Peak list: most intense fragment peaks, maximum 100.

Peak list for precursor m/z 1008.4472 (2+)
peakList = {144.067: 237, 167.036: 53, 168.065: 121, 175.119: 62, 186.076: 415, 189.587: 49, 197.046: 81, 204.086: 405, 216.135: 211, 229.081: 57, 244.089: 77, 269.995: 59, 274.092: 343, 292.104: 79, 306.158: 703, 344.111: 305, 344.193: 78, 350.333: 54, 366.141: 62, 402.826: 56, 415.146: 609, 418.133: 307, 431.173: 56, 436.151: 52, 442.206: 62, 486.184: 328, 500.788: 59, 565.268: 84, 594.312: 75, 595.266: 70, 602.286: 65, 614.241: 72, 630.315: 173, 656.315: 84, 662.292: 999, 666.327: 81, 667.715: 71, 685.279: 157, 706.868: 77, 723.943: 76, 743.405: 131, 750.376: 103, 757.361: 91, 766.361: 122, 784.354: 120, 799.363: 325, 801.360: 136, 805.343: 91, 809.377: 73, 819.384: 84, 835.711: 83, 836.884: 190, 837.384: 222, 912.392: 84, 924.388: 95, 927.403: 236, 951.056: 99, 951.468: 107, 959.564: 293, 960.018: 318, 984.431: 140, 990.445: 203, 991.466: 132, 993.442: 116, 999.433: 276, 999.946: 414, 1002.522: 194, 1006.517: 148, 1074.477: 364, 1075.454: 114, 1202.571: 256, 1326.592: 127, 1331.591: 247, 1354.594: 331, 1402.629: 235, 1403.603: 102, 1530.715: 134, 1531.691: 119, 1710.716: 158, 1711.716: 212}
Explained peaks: 175.119 -> y1+; 306.158 -> y2+; 662.292 -> y6+; 799.363 -> y7+; 927.403 -> y8+; 1074.477 -> y9+; 1202.571 -> y10+; 1331.591 -> y11+; 1402.629 -> y12+; 1530.715 -> y13+; 836.884 -> y15++; 229.081 -> b2+; 344.111 -> b3+; 415.146 -> b4+; 486.184 -> b5+; 614.241 -> b6+; 685.279 -> b7+; 1354.594 -> b12+; 1710.716 -> b16+; 757.361 -> y13-NH3++; 924.388 -> b9-H2O+; 912.392 -> b17-H2O++; 999.433 -> precursor-H2O++; 999.946 -> precursor-NH3++; 837.384 -> y15++ M+1; 1711.716 -> b16+ M+1
Call: (ac)-GEDAAQAEKFQHPGSDMR
Certainty: 99%
Close rivals: none
Formula: C83H126N26O31S
Backbone bonds with an ion: 13 of 17
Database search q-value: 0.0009
Protein: Caveolae-associated protein 2 (CAVIN2, O95810)
Position in protein: 2-19
Taxon: Homo sapiens

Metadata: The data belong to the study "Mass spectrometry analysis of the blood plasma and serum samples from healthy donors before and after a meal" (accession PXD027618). Sample organism: Homo sapiens. These peptides were analyzed without prior protease digestion. Recorded on Q Exactive HF.